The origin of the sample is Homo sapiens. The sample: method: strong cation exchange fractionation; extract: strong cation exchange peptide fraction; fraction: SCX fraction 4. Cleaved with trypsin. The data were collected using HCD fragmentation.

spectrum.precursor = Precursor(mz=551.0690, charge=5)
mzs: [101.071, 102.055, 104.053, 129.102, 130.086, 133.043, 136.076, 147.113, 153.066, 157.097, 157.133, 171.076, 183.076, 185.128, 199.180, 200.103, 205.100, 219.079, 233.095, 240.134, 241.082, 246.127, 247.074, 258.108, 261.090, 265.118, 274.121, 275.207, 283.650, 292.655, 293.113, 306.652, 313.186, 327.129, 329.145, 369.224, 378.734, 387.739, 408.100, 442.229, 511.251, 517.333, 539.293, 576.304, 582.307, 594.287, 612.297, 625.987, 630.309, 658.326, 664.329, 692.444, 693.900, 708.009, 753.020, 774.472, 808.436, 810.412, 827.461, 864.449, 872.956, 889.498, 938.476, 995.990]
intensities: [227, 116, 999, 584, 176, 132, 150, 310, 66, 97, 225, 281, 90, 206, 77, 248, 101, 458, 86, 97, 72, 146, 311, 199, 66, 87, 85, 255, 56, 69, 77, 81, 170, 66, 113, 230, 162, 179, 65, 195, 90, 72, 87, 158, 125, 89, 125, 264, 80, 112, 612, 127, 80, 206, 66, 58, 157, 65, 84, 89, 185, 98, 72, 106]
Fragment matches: 147.11 is y1 | 275.21 is y2 | 517.33 is y4 | 774.47 is y6 | 387.74 is y6²⁺ | 889.50 is y7 | 693.90 is y11²⁺ | 808.44 is y13²⁺ | 539.29 is y13³⁺ | 872.96 is y14²⁺ | 582.31 is y14³⁺ | 938.48 is y15²⁺ | 625.99 is y15³⁺ | 995.99 is y16²⁺ | 664.33 is y16³⁺ | 708.01 is y17³⁺ | 185.13 is b2 | 313.19 is b3 | 442.23 is b4 | 630.31 is b6 | 129.10 is y1-H2O | 130.09 is y1-NH3 | 378.73 is y6-H2O²⁺ | 864.45 is y14-NH3²⁺ | 511.25 is b5-H2O | 612.30 is b6-H2O | 157.13 is a2 | 200.10 is internal AQ | 205.10 is internal TM-CO | 219.08 is internal MD-CO | 233.10 is internal TM | 247.07 is internal MD | 258.11 is internal QE | 261.09 is internal ME | 329.15 is internal AQE | 101.07 is imm. Q | 102.06 is imm. E | 104.05 is imm. M
Top candidate: LAQESTMDMENDKQQLDEKLEKK (prob. 0.99)
Calculated mass: 2750.3103 Da; Backbone bonds with an ion: 14 of 22; From protein: Myosin-8 (MYH8, P13535); Observed mass: 2750.309 Da; Order not shown by the fragments: L1-A2, S5-T6, N11-D12, K13-L16, E18-K19, L20-E21